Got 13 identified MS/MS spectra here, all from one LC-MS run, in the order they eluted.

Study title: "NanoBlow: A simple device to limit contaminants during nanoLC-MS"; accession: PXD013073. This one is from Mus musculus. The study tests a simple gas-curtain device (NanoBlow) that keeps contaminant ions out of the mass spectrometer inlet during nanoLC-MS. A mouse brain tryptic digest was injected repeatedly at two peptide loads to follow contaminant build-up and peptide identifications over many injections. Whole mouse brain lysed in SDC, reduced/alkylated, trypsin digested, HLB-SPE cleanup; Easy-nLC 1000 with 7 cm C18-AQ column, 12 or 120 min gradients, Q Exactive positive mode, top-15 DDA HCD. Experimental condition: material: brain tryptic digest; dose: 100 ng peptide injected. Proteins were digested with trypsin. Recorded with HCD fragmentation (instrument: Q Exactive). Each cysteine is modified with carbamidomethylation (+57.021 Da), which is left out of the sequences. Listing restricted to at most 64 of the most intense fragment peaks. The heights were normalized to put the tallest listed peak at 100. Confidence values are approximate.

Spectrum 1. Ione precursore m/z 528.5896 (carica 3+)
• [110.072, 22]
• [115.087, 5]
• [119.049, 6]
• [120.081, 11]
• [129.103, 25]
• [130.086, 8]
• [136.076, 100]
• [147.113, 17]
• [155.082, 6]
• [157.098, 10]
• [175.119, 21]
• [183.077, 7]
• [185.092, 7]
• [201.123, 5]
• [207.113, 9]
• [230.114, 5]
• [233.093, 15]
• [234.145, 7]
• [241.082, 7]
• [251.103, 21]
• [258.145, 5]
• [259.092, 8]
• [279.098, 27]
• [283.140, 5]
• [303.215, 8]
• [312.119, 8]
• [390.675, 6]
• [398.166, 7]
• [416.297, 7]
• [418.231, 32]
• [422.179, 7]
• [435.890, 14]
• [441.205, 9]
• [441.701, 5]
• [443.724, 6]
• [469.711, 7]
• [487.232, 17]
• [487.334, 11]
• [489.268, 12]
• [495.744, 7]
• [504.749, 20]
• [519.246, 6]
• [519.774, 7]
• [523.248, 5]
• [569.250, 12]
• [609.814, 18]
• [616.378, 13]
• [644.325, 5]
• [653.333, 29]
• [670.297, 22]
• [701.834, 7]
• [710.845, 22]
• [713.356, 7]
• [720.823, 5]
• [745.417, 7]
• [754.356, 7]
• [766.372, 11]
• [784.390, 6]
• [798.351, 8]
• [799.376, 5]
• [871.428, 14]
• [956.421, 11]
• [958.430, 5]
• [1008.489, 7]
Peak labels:
m/z 110.072: H immonium
m/z 129.103: y1-H2O
m/z 130.086: y1-NH3
m/z 136.076: Y immonium
m/z 147.113: y1
m/z 157.098: int. SP-CO
m/z 185.092: int. SP
m/z 234.145: y2
m/z 251.103: a2
m/z 279.098: b2
m/z 418.231: y4
m/z 435.890: y13 3+
m/z 489.268: y5
m/z 495.744: y10-H2O 2+
m/z 504.749: y10 2+
m/z 609.814: y12 2+
m/z 644.325: y13-H2O 2+
m/z 653.333: y13 2+
m/z 701.834: y14-H2O 2+
m/z 710.845: y14 2+
m/z 713.356: y7
m/z 784.390: y8
m/z 871.428: y9
m/z 958.430: b9
m/z 1008.489: y10
Suggested sequence: YDSPLHSASHAPSSK (confident, 99%)

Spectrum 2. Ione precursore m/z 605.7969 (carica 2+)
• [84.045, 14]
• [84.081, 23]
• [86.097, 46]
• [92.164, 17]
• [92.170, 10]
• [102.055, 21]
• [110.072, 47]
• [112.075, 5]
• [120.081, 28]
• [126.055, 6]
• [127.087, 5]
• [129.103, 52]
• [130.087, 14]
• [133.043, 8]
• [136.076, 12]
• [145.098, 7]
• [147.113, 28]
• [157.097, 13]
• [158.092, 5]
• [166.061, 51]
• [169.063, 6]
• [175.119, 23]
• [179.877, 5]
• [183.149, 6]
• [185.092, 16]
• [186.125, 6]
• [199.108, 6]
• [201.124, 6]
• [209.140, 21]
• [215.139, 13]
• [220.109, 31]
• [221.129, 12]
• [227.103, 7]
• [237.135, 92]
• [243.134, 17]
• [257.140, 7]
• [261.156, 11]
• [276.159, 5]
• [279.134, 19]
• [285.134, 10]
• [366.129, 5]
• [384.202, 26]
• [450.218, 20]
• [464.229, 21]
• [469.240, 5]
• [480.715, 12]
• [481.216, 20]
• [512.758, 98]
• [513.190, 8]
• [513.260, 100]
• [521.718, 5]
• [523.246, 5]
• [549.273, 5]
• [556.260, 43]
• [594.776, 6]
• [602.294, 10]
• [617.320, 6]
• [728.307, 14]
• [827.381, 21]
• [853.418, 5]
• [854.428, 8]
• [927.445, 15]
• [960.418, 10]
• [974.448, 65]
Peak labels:
m/z 84.045: E-H2O immonium
m/z 84.081: K-NH3 immonium
m/z 102.055: E immonium
m/z 110.072: H immonium
m/z 120.081: F immonium
m/z 129.103: y1-H2O
m/z 130.087: y1-NH3
m/z 136.076: Y immonium
m/z 147.113: y1
m/z 209.140: a2
m/z 237.135: b2
m/z 276.159: y2
m/z 366.129: int. YDS
m/z 384.202: b3
m/z 450.218: y4
m/z 556.260: y9 2+
m/z 728.307: y6
m/z 827.381: y7
m/z 974.448: y8
Suggested sequence: VHFVYDSSEK (confident, 99%)

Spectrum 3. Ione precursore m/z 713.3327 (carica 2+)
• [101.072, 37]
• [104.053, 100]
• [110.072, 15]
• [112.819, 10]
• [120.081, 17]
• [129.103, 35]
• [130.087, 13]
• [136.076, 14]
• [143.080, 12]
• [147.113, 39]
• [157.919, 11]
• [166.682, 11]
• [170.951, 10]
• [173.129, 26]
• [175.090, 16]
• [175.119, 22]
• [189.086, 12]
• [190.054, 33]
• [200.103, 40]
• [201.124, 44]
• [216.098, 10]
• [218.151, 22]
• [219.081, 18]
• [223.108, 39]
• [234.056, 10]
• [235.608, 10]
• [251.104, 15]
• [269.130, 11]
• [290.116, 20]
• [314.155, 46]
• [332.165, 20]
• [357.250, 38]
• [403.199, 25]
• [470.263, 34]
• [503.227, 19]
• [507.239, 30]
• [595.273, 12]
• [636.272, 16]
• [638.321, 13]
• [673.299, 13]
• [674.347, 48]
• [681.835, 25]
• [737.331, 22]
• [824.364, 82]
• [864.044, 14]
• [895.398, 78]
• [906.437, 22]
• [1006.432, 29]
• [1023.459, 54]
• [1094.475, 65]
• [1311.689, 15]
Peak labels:
m/z 101.072: Q immonium
m/z 104.053: M immonium
m/z 129.103: y1-H2O
m/z 130.087: y1-NH3
m/z 147.113: y1
m/z 173.129: a2
m/z 189.086: int. ST
m/z 200.103: int. AQ
m/z 201.124: b2
m/z 219.081: int. SM
m/z 290.116: int. SMA
m/z 314.155: b3-H2O
m/z 332.165: b3
m/z 403.199: b4
m/z 503.227: y10-H2O 2+
m/z 507.239: y5
m/z 636.272: y6
m/z 737.331: y7
m/z 824.364: y8
m/z 895.398: y9
m/z 1006.432: y10-NH3
m/z 1023.459: y10
m/z 1094.475: y11
Suggested sequence: LSMAQASTEASSDK (confident, 99%)

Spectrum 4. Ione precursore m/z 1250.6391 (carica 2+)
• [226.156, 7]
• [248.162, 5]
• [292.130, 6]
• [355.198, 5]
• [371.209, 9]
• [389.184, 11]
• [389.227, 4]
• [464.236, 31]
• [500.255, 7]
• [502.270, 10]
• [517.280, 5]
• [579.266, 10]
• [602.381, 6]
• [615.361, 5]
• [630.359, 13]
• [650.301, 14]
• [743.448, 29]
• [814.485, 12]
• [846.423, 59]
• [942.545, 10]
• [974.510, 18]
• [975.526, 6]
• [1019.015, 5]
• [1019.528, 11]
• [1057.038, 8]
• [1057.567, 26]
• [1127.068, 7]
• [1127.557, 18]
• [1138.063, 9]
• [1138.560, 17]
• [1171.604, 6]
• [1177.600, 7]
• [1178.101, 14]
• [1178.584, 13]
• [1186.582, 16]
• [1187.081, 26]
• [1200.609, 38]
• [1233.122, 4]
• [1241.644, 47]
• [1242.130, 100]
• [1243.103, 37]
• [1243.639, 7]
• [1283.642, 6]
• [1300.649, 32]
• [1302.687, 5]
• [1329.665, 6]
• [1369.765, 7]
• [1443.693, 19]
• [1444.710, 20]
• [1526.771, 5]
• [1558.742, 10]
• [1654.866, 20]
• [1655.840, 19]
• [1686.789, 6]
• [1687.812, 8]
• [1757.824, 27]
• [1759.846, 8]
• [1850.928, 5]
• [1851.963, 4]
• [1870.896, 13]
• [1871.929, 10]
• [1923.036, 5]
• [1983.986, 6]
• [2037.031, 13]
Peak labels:
m/z 226.156: b2
m/z 248.162: y2
m/z 292.130: int. YQ
m/z 355.198: int. PEK
m/z 371.209: b3-H2O
m/z 389.184: int. PYQ
m/z 464.236: y4
m/z 500.255: b4-NH3
m/z 502.270: int. PYQL
m/z 517.280: b4
m/z 579.266: y5
m/z 630.359: b5
m/z 650.301: y6
m/z 743.448: b6
m/z 814.485: b7
m/z 846.423: y8
m/z 942.545: b8
m/z 974.510: y9
m/z 1019.015: b18 2+
m/z 1057.567: b9
m/z 1127.068: b20 2+
m/z 1138.063: y20 2+
m/z 1138.560: y20 2+ M+1
m/z 1171.604: b10
m/z 1177.600: b21 2+
m/z 1178.101: b21 2+ M+1
m/z 1186.582: y21 2+
m/z 1187.081: y21 2+ M+1
m/z 1200.609: y11
m/z 1241.644: precursor-H2O 2+
m/z 1242.130: precursor-NH3 2+
m/z 1283.642: b11-NH3
m/z 1300.649: b11
m/z 1329.665: y12
m/z 1443.693: y13
m/z 1526.771: b13
m/z 1558.742: y14
m/z 1654.866: b14
m/z 1686.789: y15
m/z 1757.824: y16
m/z 1850.928: b16
m/z 1870.896: y17
m/z 1983.986: y18
m/z 2037.031: b18
Suggested sequence: KPYQLIAQDNEPEKPVADSETK (confident, 99%)

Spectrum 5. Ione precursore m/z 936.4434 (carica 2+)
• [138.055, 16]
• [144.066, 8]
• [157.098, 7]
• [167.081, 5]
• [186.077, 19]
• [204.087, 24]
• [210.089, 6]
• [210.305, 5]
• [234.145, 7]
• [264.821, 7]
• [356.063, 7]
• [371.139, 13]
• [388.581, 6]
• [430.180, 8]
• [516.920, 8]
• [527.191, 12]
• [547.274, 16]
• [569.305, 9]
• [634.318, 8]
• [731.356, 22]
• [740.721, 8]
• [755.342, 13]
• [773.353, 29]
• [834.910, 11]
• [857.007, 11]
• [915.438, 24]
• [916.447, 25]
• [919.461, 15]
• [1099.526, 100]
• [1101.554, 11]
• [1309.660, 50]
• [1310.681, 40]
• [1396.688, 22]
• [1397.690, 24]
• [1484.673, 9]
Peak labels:
m/z 234.145: y2
m/z 371.139: b4-H2O
m/z 547.274: y5
m/z 731.356: y7
m/z 755.342: b8-H2O
m/z 773.353: b8
m/z 915.438: y9
m/z 916.447: y9 M+1
m/z 1099.526: y11
m/z 1309.660: y13
m/z 1396.688: y14
m/z 1397.690: y14 M+1
Suggested sequence: M(+15.99)GPSSSPIPSPSPSPTDSK (fairly confident, 90%)

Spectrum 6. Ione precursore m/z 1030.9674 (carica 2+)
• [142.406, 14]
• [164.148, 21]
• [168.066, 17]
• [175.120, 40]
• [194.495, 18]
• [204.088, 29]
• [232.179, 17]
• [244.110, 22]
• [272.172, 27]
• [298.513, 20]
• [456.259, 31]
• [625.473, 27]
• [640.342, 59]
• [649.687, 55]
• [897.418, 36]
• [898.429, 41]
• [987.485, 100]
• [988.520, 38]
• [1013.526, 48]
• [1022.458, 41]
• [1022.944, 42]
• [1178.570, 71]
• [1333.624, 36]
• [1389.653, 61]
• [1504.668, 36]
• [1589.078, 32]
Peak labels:
m/z 175.120: y1
m/z 244.110: b2
m/z 272.172: y2
m/z 456.259: y4
m/z 640.342: y6
m/z 897.418: y8
m/z 1022.458: precursor-NH3 2+
m/z 1178.570: y11
m/z 1389.653: y14
m/z 1504.668: y15
Suggested sequence: GWGQQDGPGPPSPCPSPSPR (fairly confident, 90%)

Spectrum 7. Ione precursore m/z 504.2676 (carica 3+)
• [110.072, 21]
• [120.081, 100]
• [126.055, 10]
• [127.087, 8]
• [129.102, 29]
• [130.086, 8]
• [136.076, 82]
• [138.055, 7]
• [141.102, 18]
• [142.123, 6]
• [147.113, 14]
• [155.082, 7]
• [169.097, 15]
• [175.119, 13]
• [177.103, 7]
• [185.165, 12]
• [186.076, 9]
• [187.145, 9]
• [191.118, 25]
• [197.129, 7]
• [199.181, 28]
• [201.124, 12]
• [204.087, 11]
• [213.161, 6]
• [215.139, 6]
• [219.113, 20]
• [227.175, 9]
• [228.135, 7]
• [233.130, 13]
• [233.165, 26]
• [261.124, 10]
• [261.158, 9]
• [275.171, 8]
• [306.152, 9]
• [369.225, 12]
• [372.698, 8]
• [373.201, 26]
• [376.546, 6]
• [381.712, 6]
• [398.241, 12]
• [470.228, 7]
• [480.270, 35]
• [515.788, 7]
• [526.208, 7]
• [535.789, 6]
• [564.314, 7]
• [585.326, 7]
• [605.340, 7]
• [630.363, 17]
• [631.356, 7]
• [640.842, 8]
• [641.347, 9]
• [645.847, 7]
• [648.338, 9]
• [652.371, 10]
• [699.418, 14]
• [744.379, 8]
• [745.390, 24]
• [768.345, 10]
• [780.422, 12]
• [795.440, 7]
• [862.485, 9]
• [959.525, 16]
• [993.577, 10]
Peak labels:
m/z 110.072: H immonium
m/z 129.102: y1-H2O
m/z 130.086: y1-NH3
m/z 147.113: y1
m/z 201.124: y2-NH3
m/z 526.208: b4
m/z 630.363: y6
m/z 768.345: b6
Suggested sequence: MEHQLELGNLQAK (fairly confident, 90%)

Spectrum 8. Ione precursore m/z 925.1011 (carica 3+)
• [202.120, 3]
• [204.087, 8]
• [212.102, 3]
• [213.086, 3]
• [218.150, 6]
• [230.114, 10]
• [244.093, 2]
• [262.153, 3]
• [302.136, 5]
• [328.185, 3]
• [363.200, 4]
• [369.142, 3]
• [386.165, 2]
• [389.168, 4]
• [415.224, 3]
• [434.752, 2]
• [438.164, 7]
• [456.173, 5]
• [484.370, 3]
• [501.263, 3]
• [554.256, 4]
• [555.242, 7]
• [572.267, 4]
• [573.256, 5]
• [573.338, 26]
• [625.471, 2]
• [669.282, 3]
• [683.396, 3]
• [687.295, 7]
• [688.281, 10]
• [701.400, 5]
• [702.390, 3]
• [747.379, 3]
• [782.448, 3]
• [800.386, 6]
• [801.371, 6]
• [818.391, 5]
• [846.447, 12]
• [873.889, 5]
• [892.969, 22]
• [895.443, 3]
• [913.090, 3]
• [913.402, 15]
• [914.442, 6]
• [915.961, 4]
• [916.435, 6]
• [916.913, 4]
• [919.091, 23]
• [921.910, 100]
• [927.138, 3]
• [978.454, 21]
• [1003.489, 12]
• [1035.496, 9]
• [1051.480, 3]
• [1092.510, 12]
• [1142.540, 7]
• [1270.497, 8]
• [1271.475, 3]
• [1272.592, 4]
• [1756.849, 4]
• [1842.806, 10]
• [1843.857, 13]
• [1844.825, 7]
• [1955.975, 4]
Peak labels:
m/z 202.120: a2
m/z 212.102: b2-H2O
m/z 213.086: b2-NH3
m/z 230.114: b2
m/z 262.153: y2
m/z 302.136: int. SVD
m/z 328.185: int. VDI
m/z 363.200: y3
m/z 386.165: b4-H2O
m/z 389.168: int. SSVD
m/z 572.267: b6-H2O
m/z 573.256: b6-NH3
m/z 573.338: y5
m/z 687.295: b7-H2O
m/z 688.281: b7-NH3
m/z 701.400: y6
m/z 800.386: b8-H2O
m/z 801.371: y14 2+
m/z 818.391: b8
m/z 913.402: y17-NH3 2+
m/z 914.442: b9-NH3
m/z 919.091: precursor-H2O 3+
m/z 921.910: y17 2+
m/z 978.454: y18 2+
m/z 1092.510: y20 2+
m/z 1272.592: y24 2+
m/z 1842.806: y17
Suggested sequence: QTSSSVDIIPGSCNSSNNSHQPLTSR (fairly confident, 90%)

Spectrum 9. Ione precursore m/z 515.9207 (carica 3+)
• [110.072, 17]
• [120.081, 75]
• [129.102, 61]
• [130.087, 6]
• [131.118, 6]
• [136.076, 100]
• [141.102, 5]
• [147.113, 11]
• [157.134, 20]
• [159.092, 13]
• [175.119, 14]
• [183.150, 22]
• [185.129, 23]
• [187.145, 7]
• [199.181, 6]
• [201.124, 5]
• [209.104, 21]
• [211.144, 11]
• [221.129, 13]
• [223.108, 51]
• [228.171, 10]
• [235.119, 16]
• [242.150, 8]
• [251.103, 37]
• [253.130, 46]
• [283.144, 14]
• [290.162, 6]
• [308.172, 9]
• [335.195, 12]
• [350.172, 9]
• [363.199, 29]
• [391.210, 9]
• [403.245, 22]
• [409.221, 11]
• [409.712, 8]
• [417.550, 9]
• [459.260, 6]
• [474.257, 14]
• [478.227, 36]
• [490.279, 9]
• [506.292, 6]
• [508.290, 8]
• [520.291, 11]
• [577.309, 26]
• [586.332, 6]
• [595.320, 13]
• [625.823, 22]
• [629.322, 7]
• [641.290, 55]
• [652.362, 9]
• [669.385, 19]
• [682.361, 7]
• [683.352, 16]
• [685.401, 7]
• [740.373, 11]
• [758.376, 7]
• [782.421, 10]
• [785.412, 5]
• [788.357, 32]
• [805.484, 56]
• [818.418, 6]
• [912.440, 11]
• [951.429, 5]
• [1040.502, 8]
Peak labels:
m/z 110.072: H immonium
m/z 120.081: F immonium
m/z 136.076: Y immonium
m/z 175.119: y1
m/z 201.124: int. VT
m/z 209.104: b2
m/z 223.108: int. SY-CO
m/z 251.103: int. SY
m/z 290.162: b3-H2O
m/z 308.172: b3
m/z 350.172: int. VSY
m/z 363.199: y3
m/z 391.210: b4-H2O
m/z 409.221: b4
m/z 478.227: y4
m/z 490.279: b5-H2O
m/z 508.290: b5
m/z 577.309: b6-H2O
m/z 595.320: b6
m/z 641.290: y5
m/z 740.373: b7-H2O
m/z 788.357: y6
m/z 951.429: y7
Suggested sequence: HAVTVSYFYDSTR (confident, 99%)

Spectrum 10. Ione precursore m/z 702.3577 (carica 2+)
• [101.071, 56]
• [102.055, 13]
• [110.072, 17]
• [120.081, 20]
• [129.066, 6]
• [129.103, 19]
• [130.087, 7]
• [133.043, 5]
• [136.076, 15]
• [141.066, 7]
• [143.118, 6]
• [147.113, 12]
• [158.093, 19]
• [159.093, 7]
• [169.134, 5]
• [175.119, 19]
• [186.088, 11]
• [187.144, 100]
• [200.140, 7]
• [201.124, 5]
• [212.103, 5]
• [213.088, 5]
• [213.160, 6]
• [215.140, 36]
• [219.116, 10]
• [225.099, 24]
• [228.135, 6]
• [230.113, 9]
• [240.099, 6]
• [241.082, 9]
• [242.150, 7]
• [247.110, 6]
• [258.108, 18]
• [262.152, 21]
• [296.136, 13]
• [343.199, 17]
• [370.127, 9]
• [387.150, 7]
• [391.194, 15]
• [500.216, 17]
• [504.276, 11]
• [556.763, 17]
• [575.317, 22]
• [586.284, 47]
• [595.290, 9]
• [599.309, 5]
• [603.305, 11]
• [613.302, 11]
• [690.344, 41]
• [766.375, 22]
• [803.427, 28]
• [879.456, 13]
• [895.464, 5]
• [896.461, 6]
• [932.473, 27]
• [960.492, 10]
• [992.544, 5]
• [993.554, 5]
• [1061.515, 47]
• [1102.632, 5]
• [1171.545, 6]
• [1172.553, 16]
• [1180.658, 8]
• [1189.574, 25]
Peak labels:
m/z 101.071: Q immonium
m/z 102.055: E immonium
m/z 158.093: y1-NH3
m/z 175.119: y1
m/z 187.144: a2
m/z 215.140: b2
m/z 230.113: int. QE-CO
m/z 240.099: int. QE-H2O
m/z 242.150: int. LQ
m/z 258.108: int. QE
m/z 262.152: y2
m/z 343.199: b3
m/z 387.150: int. QEE
m/z 391.194: y3
m/z 504.276: y4
m/z 575.317: y5
m/z 586.284: y10-H2O 2+
m/z 595.290: y10 2+
m/z 690.344: y6
m/z 803.427: y7
m/z 932.473: y8
m/z 1061.515: y9
m/z 1172.553: y10-NH3
m/z 1189.574: y10
Suggested sequence: TLQEEIDALESR (confident, 99%)

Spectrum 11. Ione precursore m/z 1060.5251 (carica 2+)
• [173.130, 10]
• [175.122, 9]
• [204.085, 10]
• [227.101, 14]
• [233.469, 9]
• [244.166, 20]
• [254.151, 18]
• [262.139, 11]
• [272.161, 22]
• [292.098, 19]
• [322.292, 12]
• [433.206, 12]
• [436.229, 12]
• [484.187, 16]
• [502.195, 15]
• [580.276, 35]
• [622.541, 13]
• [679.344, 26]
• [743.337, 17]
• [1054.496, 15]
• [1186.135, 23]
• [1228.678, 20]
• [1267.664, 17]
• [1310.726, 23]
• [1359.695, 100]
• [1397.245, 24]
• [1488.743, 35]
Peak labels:
m/z 262.139: y2
m/z 292.098: b3
m/z 433.206: y4
m/z 502.195: b5-NH3
m/z 580.276: y5
m/z 679.344: y6
m/z 743.337: b7-H2O
m/z 1359.695: y13
m/z 1488.743: y14
Suggested sequence: GM(+15.99)SLNLEPDNVGVVVFGNDK (fairly confident, 90%)

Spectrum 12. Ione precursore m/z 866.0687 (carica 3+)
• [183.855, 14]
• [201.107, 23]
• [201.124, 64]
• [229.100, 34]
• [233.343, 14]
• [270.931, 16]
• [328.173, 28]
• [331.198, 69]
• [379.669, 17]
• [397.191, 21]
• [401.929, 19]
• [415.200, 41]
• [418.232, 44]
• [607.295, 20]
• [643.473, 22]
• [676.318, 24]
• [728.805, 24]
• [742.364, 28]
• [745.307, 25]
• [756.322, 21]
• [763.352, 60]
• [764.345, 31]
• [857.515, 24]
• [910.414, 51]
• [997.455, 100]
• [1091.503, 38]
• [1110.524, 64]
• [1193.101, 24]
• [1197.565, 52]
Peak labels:
m/z 201.107: y4-NH3 2+
m/z 201.124: a2
m/z 229.100: int. PM
m/z 328.173: int. PMV
m/z 331.198: y3
m/z 397.191: b3-H2O
m/z 415.200: b3
m/z 418.232: y4
m/z 676.318: y6
m/z 742.364: b6
m/z 763.352: y7
m/z 910.414: y8
m/z 997.455: y9
m/z 1091.503: y20 2+
m/z 1197.565: y11
Suggested sequence: DLWPMVSPEDTQSLSFSEESPSK (fairly confident, 90%)

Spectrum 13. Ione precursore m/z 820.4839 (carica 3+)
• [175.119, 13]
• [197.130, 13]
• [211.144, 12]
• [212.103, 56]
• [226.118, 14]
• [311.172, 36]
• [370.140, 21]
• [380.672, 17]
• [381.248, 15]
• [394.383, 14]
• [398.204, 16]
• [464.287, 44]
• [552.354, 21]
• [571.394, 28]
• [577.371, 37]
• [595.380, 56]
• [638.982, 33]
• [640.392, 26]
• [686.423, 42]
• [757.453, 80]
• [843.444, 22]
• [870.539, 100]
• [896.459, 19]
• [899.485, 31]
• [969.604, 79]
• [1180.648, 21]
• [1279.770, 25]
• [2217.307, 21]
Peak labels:
m/z 175.119: y1
m/z 197.130: int. PV
m/z 211.144: int. IP
m/z 212.103: int. PN
m/z 226.118: int. PQ
m/z 311.172: int. PNV
m/z 381.248: b4
m/z 398.204: int. VSPN
m/z 464.287: b5-H2O
m/z 571.394: y5
m/z 577.371: b6-H2O
m/z 595.380: b6
m/z 640.392: y12 2+
m/z 686.423: y6
m/z 757.453: y7
m/z 870.539: y8
m/z 969.604: y9
m/z 1180.648: b12
m/z 1279.770: y12
Suggested sequence: APVITIPQSSVSPNVVIADLGLIR (fairly confident, 90%)